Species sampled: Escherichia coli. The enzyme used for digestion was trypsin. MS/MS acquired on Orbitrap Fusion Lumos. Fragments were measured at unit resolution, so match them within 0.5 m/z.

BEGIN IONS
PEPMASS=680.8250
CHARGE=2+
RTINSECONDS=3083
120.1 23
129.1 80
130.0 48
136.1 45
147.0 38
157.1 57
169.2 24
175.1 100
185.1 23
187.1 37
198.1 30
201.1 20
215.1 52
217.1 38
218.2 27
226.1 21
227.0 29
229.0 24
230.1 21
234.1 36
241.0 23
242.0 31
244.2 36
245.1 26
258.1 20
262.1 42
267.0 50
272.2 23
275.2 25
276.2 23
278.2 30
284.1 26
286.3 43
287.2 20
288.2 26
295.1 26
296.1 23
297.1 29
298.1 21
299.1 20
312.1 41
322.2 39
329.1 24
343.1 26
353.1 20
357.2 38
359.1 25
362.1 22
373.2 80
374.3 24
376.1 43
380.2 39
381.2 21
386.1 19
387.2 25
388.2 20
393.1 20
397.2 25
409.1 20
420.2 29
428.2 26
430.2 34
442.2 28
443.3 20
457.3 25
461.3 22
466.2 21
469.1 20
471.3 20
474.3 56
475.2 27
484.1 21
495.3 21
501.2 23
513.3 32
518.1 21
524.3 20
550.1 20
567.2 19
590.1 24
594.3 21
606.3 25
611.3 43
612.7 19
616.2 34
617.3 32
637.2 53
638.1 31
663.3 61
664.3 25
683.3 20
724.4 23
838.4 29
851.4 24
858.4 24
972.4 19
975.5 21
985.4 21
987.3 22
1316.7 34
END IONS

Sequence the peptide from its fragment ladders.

Neutral precursor mass: 1359.635 Da, from m/z 680.8250 at charge 2+.

The y series is read from the C-terminus and starts from water plus a proton (19.018):
y1 175.1: +156.1 = R
y2 276.2: +101.1 = T
y3 373.2: +97.0 = P
y4 474.3: +101.1 = T
y5 611.3: +137.0 = H
y6 724.4: +113.1 = L/I
y7 838.4: +114.0 = N
y8 985.4: +147.0 = F
The whole peptide (MH+) lies 375.2 above the last y ion, matching an unread stretch

b ladder, starting at 1.007 for a proton, read from the N-terminus:
b2 262.1: +261.1 = tentatively C(+57.02) + T, or F + N, or M(+15.99) + N, order unknown
b3 376.1: +114.0 = N
b5 637.2: +261.1 = tentatively C(+57.02) + T, or F + N, or M(+15.99) + N, order unknown

So far the sequence reads <261.1>NFNLHTPTR, with masses in place of the unread parts. Any L could be I.

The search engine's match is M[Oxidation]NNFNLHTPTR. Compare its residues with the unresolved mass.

261.1 Da is M[Oxidation]N, whose residues add up to 261.078.
Total: 1359.635 Da calculated, 1359.635 Da from the precursor.

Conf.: 0.99
Peak identities: 157.1 -> y1-H2O | 175.1 -> y1 | 234.1 -> a2 | 244.2 -> b2-H2O | 258.1 -> y2-H2O | 262.1 -> b2 | 276.2 -> y2 | 359.1 -> b3-NH3 | 373.2 -> y3 | 374.3 -> y3+i | 376.1 -> b3 | 474.3 -> y4 | 611.3 -> y5 | 637.2 -> b5 | 724.4 -> y6 | 838.4 -> y7 | 985.4 -> y8